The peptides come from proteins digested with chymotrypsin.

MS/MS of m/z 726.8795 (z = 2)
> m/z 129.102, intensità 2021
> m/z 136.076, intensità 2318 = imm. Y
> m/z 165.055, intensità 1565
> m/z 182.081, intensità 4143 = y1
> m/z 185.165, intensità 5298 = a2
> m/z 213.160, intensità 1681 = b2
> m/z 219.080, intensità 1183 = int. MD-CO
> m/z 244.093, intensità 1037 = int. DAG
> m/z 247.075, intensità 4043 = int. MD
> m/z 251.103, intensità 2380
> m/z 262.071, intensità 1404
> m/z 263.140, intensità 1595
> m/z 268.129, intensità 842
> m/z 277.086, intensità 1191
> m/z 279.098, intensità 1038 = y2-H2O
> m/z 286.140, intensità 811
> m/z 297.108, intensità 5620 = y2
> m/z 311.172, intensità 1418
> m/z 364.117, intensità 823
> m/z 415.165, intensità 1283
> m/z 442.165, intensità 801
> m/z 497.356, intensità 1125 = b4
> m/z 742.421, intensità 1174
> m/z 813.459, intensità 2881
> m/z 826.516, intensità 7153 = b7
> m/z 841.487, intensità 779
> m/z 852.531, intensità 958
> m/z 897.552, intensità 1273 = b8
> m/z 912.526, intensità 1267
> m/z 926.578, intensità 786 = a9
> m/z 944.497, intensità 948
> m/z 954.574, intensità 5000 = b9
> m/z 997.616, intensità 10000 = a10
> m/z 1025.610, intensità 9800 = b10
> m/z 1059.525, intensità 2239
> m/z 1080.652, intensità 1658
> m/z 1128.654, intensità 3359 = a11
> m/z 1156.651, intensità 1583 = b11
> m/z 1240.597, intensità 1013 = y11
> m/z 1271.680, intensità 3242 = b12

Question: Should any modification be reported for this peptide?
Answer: No, there is none to report.

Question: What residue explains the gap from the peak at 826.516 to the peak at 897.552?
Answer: The step is 71.036; alanine (A) has residue mass 71.037 and matches it.

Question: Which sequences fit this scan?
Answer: IVKRLTDAGAMDY, 99%

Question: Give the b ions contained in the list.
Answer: b2, b4, b7, b8, b9, b10, b11 and b12.